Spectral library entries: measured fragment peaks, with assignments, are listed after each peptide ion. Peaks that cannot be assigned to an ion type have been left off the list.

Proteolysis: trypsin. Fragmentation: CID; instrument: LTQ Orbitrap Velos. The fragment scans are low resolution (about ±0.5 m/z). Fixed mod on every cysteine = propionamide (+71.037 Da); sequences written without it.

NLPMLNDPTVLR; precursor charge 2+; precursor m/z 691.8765
569.41	33	b5
578.41	999	y10++
585.41	63	y5
586.51	19	y5 13C
634.99	43	y11++
682.45	61	y6-H2O
798.52	22	b7
814.51	60	y7
815.50	14	y7 13C
927.56	23	y8
1155.62	106	y10
1156.69	56	y10 13C
Confidence in the match: high

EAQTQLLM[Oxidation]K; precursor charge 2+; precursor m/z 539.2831
261.09	175	y4++
276.16	27	y2-H2O
294.10	172	y2
311.08	160	b3-H2O
407.24	204	y3
408.35	27	y3 13C
412.22	169	b4-H2O
430.40	121	b4
439.34	189	y7++
520.43	500	y4
530.32	999	precursor-H2O++
558.28	29	b5
648.44	203	y5
649.41	29	y5 13C
653.38	221	b6-H2O
671.50	39	b6
732.48	31	y6-NH3
749.50	352	y6
750.49	75	y6 13C
766.41	153	b7-H2O
784.42	35	b7
877.54	58	y7
913.44	174	b8-H2O
Confidence in the match: high